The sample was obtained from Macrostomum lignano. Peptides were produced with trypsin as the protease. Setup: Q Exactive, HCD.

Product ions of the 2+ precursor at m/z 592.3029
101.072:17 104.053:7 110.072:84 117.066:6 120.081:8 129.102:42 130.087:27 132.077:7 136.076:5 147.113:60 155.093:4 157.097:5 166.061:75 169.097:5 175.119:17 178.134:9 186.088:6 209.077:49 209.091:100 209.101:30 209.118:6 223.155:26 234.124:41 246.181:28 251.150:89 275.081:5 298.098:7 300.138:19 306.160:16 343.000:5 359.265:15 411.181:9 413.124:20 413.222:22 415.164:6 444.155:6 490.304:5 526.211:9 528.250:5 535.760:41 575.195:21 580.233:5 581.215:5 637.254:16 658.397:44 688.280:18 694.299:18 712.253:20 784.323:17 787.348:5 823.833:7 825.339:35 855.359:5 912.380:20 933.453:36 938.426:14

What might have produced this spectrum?
IHC(cam)DPAMIVK
Probability correct: 0.99
Other possibilities: none close

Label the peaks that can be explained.
104.053,imm. M
110.072,imm. H
129.102,y1-H2O
130.087,y1-NH3
147.113,y1
169.097,int PA
223.155,a2
246.181,y2
251.150,b2
298.098,int HC(cam)
300.138,int PAM
359.265,y3
411.181,b3
413.124,int HC(cam)D
413.222,int PAMI
415.164,int DPAM
444.155,int C(cam)DPA
490.304,y4
526.211,b4
535.760,y9²⁺
658.397,y6
694.299,b6
825.339,b7
933.453,y8
938.426,b8